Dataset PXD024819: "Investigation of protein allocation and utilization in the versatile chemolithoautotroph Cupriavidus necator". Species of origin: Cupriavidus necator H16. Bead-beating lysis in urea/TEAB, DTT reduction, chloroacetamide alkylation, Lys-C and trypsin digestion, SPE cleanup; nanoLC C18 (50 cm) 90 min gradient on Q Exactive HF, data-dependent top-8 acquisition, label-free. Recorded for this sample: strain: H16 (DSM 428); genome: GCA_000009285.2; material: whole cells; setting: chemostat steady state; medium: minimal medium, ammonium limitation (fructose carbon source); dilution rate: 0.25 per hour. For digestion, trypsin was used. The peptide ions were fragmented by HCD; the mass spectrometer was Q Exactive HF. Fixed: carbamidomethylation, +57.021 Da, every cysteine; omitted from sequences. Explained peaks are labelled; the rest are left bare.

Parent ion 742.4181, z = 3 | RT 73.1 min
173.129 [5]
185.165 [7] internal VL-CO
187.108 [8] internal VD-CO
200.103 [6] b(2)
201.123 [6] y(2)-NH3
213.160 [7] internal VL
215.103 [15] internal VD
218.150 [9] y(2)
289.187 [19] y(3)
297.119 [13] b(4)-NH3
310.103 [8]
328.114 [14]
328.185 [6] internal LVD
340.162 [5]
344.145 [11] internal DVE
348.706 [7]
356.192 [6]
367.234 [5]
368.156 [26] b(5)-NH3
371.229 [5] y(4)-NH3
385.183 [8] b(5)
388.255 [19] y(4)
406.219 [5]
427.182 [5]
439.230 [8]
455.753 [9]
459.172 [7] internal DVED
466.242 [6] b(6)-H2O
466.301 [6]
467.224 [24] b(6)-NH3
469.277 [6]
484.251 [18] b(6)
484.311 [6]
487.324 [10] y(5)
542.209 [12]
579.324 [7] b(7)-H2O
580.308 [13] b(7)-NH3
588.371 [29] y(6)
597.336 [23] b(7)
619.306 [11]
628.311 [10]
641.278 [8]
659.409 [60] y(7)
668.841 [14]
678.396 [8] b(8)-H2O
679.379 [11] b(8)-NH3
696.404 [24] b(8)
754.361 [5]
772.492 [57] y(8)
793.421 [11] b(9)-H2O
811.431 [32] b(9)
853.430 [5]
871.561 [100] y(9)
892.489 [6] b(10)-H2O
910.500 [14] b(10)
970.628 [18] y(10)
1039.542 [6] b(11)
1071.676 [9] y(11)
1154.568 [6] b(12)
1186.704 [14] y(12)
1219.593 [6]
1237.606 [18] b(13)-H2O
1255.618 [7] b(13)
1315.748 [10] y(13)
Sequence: QAGGAVLVDVEDTVVLATVVAAK
Match probability: 0.99
Mods: none | Mass error: +0.5 ppm | Explained intensity: 81% | Backbone bonds with an ion: 18 of 22 | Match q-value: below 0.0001 | Neutral mass: 2224.232 Da